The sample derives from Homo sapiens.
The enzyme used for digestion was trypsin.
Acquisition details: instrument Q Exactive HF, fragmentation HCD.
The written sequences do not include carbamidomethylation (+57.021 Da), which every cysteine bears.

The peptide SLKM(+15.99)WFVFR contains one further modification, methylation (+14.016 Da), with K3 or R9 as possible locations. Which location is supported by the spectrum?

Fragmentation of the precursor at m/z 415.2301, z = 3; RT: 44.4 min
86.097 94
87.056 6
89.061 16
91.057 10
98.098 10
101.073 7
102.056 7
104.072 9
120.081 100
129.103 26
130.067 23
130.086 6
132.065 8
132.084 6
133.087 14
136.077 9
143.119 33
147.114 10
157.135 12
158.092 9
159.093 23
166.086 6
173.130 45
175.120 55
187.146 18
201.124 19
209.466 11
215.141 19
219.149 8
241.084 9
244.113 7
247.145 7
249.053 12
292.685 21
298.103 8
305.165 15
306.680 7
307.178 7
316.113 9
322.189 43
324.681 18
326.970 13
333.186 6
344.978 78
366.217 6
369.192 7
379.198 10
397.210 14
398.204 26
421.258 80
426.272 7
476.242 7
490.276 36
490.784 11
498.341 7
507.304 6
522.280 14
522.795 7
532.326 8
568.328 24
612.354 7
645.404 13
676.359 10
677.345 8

site: K3 | peptide: SLK(+14.02)M(+15.99)WFVFR. Modification at K3 explains y1+ at 175.120, y2+ at 322.189 and y3+ at 421.258; modification at R9 does not.

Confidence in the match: 90%
Fragment ions: 175.120 = y1+, 322.189 = y2+, 421.258 = y3+, 568.328 = y4+, 522.280 = y7++, 201.124 = b2+, 490.276 = b4+, 676.359 = b5+, 158.092 = y1-NH3+, 305.165 = y2-NH3+, 369.192 = y5-NH3++, 426.272 = b4-CH4SO+, 612.354 = b5-CH4SO+, 173.130 = a2+, 219.149 = internal FV-CO, 247.145 = internal FV, 86.097 = imm L/I, 120.081 = imm F, 159.093 = imm W